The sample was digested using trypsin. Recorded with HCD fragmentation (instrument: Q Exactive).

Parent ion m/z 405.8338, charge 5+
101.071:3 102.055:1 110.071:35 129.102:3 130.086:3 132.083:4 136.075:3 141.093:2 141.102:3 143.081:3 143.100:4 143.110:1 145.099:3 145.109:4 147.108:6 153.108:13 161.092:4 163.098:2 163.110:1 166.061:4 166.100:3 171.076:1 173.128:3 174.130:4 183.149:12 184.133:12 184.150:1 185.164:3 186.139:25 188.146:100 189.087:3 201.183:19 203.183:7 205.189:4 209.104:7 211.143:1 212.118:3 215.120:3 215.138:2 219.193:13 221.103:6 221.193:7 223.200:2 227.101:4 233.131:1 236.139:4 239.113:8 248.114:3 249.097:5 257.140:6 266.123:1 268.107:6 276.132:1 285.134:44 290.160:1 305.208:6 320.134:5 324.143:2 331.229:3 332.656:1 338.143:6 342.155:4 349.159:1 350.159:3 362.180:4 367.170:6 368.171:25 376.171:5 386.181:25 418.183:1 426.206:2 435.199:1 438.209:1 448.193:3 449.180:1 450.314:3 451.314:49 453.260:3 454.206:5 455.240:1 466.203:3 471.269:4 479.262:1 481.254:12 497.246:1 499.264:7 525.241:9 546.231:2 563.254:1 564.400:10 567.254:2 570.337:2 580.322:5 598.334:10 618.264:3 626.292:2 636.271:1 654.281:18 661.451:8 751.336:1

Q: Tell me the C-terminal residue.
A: Lysine, K.

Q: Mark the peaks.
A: [(451.314, "y1 +K(+304.21)"), (564.400, "y2 +L"), (661.451, "y3 +P"), (331.229, "y3^2"), (285.134, "b2 +FH"), (386.181, "b3 +T"), (499.264, "b4 +I"), (598.334, "b5 +V"), (368.171, "b3-H2O"), (481.254, "b4-H2O"), (580.322, "b5-H2O"), (257.140, "a2"), (471.269, "a4"), (570.337, "a5"), (320.134, "int(HAE-H2O)"), (338.143, "int(HAE)"), (349.159, "int(TQH-H2O)"), (367.170, "int(TQH)"), (435.199, "int(HAEP)"), (438.209, "int(TQHA)"), (466.203, "int(QHAE)"), (101.071, "imm(Q)"), (102.055, "imm(E)"), (110.071, "imm(H)")]

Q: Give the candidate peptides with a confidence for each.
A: FHTIVISTQHAEPLK(+304.21)
Match confidence: 0.99

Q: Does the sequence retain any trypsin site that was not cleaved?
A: Zero.

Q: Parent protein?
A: methionine adenosyltransferase (PCOR1329_LOCUS9940, A0ABN9Q9A3, Prorocentrum cordatum), residues 253 to 267 (not unique: other genes encoding it, 9).

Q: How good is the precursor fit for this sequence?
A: m/z (calc) = 405.8345; error = -1.7 ppm.

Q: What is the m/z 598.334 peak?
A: Ion: b5. m/z: 598.334. Corresponds to the first 5 residues (FHTIV), charge 1+.